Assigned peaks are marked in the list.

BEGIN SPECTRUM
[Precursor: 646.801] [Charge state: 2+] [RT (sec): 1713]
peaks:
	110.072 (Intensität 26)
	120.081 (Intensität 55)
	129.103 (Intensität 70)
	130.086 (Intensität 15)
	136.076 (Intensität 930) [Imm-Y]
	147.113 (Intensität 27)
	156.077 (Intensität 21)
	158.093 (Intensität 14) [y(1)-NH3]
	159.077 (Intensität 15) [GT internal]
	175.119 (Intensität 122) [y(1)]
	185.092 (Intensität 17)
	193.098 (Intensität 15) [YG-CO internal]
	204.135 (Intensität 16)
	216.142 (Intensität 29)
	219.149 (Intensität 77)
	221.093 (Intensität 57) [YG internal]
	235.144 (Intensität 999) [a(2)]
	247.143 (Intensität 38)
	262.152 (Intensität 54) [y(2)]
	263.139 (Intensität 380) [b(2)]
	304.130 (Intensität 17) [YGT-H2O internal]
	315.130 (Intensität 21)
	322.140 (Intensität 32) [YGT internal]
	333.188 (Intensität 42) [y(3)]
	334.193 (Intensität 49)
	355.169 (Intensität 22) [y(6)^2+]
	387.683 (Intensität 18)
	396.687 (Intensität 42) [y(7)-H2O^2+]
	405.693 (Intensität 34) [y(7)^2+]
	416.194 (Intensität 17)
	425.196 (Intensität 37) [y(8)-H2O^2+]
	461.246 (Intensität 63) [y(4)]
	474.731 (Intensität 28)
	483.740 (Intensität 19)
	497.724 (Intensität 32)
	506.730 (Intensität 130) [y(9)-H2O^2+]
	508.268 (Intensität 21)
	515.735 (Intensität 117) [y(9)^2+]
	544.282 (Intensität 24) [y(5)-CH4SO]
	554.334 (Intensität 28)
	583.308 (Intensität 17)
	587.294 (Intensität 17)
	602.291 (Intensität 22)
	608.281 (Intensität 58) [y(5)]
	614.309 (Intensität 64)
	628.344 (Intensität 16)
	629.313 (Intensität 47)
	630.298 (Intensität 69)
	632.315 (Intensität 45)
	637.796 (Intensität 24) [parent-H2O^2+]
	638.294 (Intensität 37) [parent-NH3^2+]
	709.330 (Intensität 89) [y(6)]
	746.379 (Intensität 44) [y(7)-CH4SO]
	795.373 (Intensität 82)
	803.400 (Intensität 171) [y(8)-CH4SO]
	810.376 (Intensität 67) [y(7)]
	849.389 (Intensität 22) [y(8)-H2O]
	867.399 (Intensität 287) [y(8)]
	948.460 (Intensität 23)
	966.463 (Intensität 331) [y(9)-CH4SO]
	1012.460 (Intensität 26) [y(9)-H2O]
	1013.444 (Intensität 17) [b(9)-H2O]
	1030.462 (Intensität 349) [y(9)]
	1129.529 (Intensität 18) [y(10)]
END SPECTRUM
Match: YVYGTTM(+15.99)QASR
Confidence: firm, 99%
Mods: oxidation on M7; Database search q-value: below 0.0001; Protein's organism: Ectocarpus siliculosus; Residues the ladder does not order: none

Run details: Sample species: Ectocarpus siliculosus. Conditions of this sample: strain: Ec32; material: histones from isolated nuclei; extract: acid-extracted histones, SDS-PAGE gel band, protease digest. Peptides were generated by digestion with trypsin. Spectra were recorded on Q Exactive HF-X using HCD fragmentation.